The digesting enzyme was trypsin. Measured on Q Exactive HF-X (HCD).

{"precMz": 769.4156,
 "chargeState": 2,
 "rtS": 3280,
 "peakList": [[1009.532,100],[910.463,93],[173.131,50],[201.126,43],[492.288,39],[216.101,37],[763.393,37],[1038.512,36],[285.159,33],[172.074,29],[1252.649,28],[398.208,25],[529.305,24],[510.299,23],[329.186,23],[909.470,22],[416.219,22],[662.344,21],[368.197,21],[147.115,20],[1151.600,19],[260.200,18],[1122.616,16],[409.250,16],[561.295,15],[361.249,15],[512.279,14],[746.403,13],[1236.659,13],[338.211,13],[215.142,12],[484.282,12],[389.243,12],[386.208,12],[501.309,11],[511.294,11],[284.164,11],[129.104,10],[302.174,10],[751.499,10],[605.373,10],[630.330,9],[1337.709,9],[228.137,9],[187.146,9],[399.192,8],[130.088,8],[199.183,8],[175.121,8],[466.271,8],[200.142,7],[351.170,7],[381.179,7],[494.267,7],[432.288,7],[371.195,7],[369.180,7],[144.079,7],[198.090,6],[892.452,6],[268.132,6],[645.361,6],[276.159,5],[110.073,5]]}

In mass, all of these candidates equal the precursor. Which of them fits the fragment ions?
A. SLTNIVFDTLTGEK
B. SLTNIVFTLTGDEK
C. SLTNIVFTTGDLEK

Answer: C (SLTNIVFTTGDLEK). b and y ions matched to peaks: 12 for A, 13 for B and 15 for C.

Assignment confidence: 99%
Assignments:
ion	m/z
y1-18	129.104
y1-17	130.088
y1	147.115
a2	173.131
int(LT-28)	187.146
int(TN-18)	198.090
int(NI-28)	200.142
b2	201.126
int(LT)	215.142
int(TN)	216.101
int(NI)	228.137
y2	276.159
b3-18	284.164
b3	302.174
int(LTN)	329.186
y3	389.243
b4-18	398.208
b4-17	399.192
b4	416.219
a5	501.309
b5-18	511.294
b5-17	512.279
b5	529.305
y5	561.295
y6	662.344
y7	763.393
y8-18	892.452
y8	910.463
y9	1009.532
y10	1122.616
y11	1236.659
y12	1337.709
Likely interfering peptide: NGLTIEYTNGLWR (2+, m/z 768.90): b2 172.074, y1 175.121, b3 285.159, b4 386.208, y6 746.403, y7 909.470, y8 1038.512, y9 1151.600, y10 1252.649